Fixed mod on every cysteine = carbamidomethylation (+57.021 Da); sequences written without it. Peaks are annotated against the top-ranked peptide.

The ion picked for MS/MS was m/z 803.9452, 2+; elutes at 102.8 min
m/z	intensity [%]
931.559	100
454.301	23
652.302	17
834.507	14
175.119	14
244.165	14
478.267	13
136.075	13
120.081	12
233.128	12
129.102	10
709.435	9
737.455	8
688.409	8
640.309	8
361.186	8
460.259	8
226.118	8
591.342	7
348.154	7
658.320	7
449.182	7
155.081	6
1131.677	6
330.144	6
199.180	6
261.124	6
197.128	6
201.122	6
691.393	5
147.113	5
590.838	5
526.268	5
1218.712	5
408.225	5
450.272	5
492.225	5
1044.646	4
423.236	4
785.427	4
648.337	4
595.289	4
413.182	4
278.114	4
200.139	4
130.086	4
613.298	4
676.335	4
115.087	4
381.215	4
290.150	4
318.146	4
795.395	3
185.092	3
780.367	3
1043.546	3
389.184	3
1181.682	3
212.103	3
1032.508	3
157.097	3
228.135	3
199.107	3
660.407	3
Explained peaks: y1 (147.113), y2 (244.165), y4 (454.301), y7 (737.455), y8 (834.507), y9 (931.559), y10 (1044.646), y11 (1131.677), y12 (1218.712), y13^2 (691.393), b3 (226.118), b4 (389.184), b7 (676.335), y1-18 (129.102), y1-17 (130.086), b7-18 (658.320), a4 (361.186), a7 (648.337), int(GP) (155.081), int(PS-28) (157.097), int(PS) (185.092), int(VP) (197.128), int(SL) (201.122), int(PY-28) (233.128), int(PY) (261.124), int(GPY) (318.146), int(PYS-18) (330.144), int(PYS) (348.154), int(PPSV) (381.215), int(PPPSV) (478.267), imm(Y) (136.075)
What it could be:
1. AGPYSSLPPPSVPLPK [0.99]
Modified residues: none | Molecular formula: C76H119N17O21 | Share of listed intensity explained: 63% | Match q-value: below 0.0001 | Organism: Mus musculus | Order not fixed by the main ion series: A1-P3, P10-V12, P13-L14

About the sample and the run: Species sampled: Mus musculus. The protein sample was treated with trypsin for digestion. Peptides were fragmented with HCD and the spectra were recorded on Q Exactive Plus.